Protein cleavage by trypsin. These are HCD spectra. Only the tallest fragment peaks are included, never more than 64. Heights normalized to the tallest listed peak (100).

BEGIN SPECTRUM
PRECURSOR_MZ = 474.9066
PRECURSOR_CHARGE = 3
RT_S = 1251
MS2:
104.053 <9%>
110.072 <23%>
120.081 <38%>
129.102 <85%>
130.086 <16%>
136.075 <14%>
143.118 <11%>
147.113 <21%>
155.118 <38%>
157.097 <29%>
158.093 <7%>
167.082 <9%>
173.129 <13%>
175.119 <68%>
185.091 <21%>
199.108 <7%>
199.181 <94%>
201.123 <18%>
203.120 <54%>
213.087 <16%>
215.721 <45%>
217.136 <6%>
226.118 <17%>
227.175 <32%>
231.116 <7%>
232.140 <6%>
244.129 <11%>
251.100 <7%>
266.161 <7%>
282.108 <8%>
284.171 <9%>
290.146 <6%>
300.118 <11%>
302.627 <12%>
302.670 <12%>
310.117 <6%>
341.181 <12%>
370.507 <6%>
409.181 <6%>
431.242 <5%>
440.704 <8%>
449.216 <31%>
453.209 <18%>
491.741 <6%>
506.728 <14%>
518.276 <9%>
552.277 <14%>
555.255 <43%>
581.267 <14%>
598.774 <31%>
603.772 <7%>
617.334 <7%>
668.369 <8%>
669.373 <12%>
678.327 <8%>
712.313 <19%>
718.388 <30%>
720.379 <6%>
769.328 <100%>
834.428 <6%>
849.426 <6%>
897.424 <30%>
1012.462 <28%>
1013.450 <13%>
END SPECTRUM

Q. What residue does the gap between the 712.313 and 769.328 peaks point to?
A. Gap: 57.015 | Match: glycine (G) | Residue mass: 57.021

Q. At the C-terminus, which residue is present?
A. R, arginine.

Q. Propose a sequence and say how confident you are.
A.
- LLSPDKGC(+57.02)VYDR - 99%

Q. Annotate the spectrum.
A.
  769.33 y6
  199.18 a2
  175.12 y1
  555.26 y9²⁺
  227.18 b2
  598.77 y10²⁺
  449.22 y7²⁺
  897.42 y7
  157.10 int. SP-CO
  185.09 int. SP
  712.31 y5
  201.12 int. LS
  453.21 y3
  213.09 int. PD
  506.73 y8²⁺
  552.28 y4
  136.08 immonium Y
  173.13 int. LS-CO
  341.18 int. PDK
  300.12 int. SPD
  244.13 int. DK
  167.08 int. SP-H2O
  282.11 int. SPD-H2O
  440.70 y7-NH3²⁺
  158.09 y1-NH3
  370.51 y9³⁺
  290.15 y2